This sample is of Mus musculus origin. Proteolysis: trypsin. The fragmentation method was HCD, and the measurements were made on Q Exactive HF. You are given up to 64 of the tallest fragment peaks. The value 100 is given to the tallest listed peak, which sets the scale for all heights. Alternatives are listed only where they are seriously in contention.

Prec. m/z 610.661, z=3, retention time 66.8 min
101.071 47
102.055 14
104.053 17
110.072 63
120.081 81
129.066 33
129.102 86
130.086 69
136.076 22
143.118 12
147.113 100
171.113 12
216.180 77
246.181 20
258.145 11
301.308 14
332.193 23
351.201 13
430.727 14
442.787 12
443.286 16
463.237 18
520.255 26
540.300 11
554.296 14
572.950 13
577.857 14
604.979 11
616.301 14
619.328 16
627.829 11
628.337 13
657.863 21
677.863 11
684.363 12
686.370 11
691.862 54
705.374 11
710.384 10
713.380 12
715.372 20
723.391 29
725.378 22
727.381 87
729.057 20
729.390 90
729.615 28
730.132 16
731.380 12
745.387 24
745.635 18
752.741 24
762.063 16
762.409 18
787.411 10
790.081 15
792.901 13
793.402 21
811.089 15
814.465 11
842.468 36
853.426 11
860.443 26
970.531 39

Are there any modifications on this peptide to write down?
None to report.

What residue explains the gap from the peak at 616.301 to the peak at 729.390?
The peaks are 113.089 apart, matching leucine or isoleucine (L/I) with residue mass 113.084.

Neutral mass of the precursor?
Result 1828.961 Da; calc: (m/z − 1.00728) × 3.

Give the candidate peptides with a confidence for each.
TERQTLIQHFQAMVK - high

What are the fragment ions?
101.07 Imm-Q
102.06 Imm-E
104.05 Imm-M
110.07 Imm-H
120.08 Imm-F
129.10 y1-H2O
130.09 y1-NH3
147.11 y1
246.18 y2
430.73 y7++
554.30 b9++
604.98 precursor-NH3+++
616.30 b5
627.83 b10++
691.86 b11++
713.38 y12-H2O++
723.39 y6
727.38 b12++
729.39 b6
792.90 b13++
793.40 b13++ iso1
842.47 b7
860.44 y7
970.53 b8

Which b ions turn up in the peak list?
b5, b6, b7, b8, b9, b10, b11, b12 and b13.

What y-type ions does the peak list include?
y1, y2, y6 and y7.